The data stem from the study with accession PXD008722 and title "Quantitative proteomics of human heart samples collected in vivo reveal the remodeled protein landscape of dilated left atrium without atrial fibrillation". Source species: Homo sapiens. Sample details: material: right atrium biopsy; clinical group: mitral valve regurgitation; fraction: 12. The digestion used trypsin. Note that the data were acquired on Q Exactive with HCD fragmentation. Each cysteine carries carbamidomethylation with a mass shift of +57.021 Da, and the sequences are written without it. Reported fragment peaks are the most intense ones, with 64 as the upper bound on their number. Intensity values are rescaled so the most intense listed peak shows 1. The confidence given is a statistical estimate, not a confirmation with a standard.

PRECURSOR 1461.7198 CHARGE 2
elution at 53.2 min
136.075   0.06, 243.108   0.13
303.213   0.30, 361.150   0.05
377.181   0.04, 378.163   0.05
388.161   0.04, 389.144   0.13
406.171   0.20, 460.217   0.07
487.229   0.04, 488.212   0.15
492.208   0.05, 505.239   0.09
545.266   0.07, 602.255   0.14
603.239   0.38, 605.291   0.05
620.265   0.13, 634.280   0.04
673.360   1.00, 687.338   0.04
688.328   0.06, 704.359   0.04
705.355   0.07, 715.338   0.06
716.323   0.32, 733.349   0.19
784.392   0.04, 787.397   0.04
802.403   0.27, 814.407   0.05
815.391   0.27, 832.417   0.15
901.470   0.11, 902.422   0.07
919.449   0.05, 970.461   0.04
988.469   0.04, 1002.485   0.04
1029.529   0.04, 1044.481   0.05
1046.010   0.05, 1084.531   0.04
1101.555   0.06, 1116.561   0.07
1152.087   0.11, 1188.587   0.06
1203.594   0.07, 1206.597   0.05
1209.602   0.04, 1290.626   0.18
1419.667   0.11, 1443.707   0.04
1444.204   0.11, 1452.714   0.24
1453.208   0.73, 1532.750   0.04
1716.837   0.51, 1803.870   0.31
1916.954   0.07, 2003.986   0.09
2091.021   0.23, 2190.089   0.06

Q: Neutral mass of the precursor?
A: The calculation (m/z − 1.00728) × 2 returns 2921.425 Da.

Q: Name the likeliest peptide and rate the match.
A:
1. QNYVDLVSSLSPSLESSSQVEPGTDRK 0.99

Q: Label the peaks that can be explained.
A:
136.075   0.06 immonium Y, 243.108   0.13 b(2)
303.213   0.30 y(2), 361.150   0.05 ?
377.181   0.04 internal-NYV, 378.163   0.05 internal-YVD
388.161   0.04 b(3)-H2O, 389.144   0.13 b(3)-NH3
406.171   0.20 b(3), 460.217   0.07 ?
487.229   0.04 b(4)-H2O, 488.212   0.15 b(4)-NH3
492.208   0.05 internal-NYVD, 505.239   0.09 b(4)
545.266   0.07 ?, 602.255   0.14 b(5)-H2O
603.239   0.38 b(5)-NH3, 605.291   0.05 ?
620.265   0.13 b(5), 634.280   0.04 ?
673.360   1.00 y(6), 687.338   0.04 ?
688.328   0.06 ?, 704.359   0.04 ?
705.355   0.07 a(6), 715.338   0.06 b(6)-H2O
716.323   0.32 b(6)-NH3, 733.349   0.19 b(6)
784.392   0.04 y(7)-H2O, 787.397   0.04 ?
802.403   0.27 y(7), 814.407   0.05 b(7)-H2O
815.391   0.27 b(7)-NH3, 832.417   0.15 b(7)
901.470   0.11 y(8), 902.422   0.07 ?
919.449   0.05 b(8), 970.461   0.04 ?
988.469   0.04 b(9)-H2O, 1002.485   0.04 ?
1029.529   0.04 y(9), 1044.481   0.05 ?
1046.010   0.05 y(20)(2+), 1084.531   0.04 ?
1101.555   0.06 b(10)-H2O, 1116.561   0.07 y(10)
1152.087   0.11 y(22)(2+), 1188.587   0.06 b(11)-H2O
1203.594   0.07 y(11), 1206.597   0.05 b(11)
1209.602   0.04 y(23)(2+), 1290.626   0.18 y(12)
1419.667   0.11 y(13), 1443.707   0.04 ?
1444.204   0.11 ?, 1452.714   0.24 parent-H2O(2+)
1453.208   0.73 parent-NH3(2+), 1532.750   0.04 y(14)
1716.837   0.51 y(16), 1803.870   0.31 y(17)
1916.954   0.07 y(18), 2003.986   0.09 y(19)
2091.021   0.23 y(20), 2190.089   0.06 y(21)

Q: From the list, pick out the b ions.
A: b2, b3, b4, b5, b6, b7, b8 and b11.

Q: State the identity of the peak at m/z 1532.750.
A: Peak m/z 1532.750 -> y(14): the last 14 residues (LESSSQVEPGTDRK), charge 1+.